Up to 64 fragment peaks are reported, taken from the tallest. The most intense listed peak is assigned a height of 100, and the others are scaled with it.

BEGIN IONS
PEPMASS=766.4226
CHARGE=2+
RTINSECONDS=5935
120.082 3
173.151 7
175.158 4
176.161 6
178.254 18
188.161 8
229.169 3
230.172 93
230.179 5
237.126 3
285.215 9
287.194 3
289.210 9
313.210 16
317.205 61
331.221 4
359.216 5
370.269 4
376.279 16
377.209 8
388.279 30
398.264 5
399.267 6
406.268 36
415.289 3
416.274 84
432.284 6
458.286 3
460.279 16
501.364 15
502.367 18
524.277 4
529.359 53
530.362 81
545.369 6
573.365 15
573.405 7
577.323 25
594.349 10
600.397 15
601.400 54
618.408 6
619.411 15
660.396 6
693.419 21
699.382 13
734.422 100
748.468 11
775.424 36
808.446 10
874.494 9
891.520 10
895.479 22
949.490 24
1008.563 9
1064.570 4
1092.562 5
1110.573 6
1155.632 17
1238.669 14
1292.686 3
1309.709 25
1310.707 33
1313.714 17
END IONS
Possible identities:
- (+229.16)-M(+15.99)FLSDVW(+31.99)K(+229.16) | uncertain, 40%
- something else | uncertain, 60%
Labelled peaks:
| m/z | ion |
|---|---|
| 734.422 | p-CH4SO++ |
| 230.172 | cleaved tag |
| 775.424 | b5-CH4SO+ |
| 577.323 | y2-NH3+ |
| 895.479 | y5+ |
| 693.419 | y3+ |
| 1155.632 | y7+ |
| 376.279 | y1+ |
| 460.279 | b2-CH4SO+ |
| 573.365 | b3-CH4SO+ |
| 594.349 | y2+ |
| 808.446 | y4+ |
| 874.494 | b6-CH4SO+ |
| 1008.563 | y6+ |
| 377.209 | b1+ |
| 660.396 | b4-CH4SO+ |
| 1092.562 | b7-CH4SO+ |
| 524.277 | b2+ |
| 120.082 | immonium F |

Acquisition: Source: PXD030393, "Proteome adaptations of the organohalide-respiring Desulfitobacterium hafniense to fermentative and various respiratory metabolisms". Derived from Desulfitobacterium hafniense DCB-2. Sample details: strain: DCB-2; material: cells; extract: OFF-Gel peptide fraction; fraction: 06. The proteins were cleaved with trypsin. Acquisition: HCD on Orbitrap Fusion Lumos.